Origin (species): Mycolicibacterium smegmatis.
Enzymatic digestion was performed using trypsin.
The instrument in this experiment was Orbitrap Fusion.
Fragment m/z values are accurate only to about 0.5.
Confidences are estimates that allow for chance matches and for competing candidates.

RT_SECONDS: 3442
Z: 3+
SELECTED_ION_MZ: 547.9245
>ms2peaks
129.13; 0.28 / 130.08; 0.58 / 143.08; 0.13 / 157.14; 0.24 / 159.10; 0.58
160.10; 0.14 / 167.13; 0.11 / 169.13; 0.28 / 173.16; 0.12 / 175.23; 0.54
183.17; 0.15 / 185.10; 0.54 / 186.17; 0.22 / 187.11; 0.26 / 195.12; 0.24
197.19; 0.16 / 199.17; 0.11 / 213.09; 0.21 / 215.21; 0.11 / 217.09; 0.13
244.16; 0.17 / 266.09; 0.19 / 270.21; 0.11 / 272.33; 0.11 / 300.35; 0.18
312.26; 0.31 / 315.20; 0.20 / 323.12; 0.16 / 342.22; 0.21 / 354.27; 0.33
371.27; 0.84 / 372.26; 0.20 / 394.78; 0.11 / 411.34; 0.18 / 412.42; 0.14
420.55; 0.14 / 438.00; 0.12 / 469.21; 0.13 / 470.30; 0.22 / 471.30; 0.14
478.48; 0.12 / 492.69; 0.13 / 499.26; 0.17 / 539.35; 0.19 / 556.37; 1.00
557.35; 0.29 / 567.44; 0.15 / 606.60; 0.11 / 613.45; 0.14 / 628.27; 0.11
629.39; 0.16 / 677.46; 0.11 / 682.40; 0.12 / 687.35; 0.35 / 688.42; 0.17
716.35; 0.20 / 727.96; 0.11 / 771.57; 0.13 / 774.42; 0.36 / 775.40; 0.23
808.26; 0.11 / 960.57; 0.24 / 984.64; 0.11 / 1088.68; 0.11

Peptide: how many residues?
Peptide length = 14 residues.

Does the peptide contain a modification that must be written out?
No reportable modification.

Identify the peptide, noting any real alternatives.
* DPFGHQWSMGQPVR: 0.99

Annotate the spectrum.
* 556.37 = y5
* 371.27 = y3
* 159.10 = immonium W
* 175.23 = y1
* 185.10 = a2
* 774.42 = y7
* 687.35 = y6
* 354.27 = y3-NH3
* 557.35 = y5 M+1
* 157.14 = y1-H2O
* 960.57 = y8
* 195.12 = b2-H2O
* 775.40 = y7 M+1
* 213.09 = b2
* 372.26 = y3 M+1
* 539.35 = y5-NH3
* 688.42 = y6 M+1
* 499.26 = y4
* 613.45 = y10++
* 469.21 = b8-H2O++
* 682.40 = b6
* 478.48 = b8++
* 1088.68 = y9

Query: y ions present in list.
y1, y3, y4, y5, y6, y7, y8, y9 and y10.

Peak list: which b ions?
b2, b6 and b8.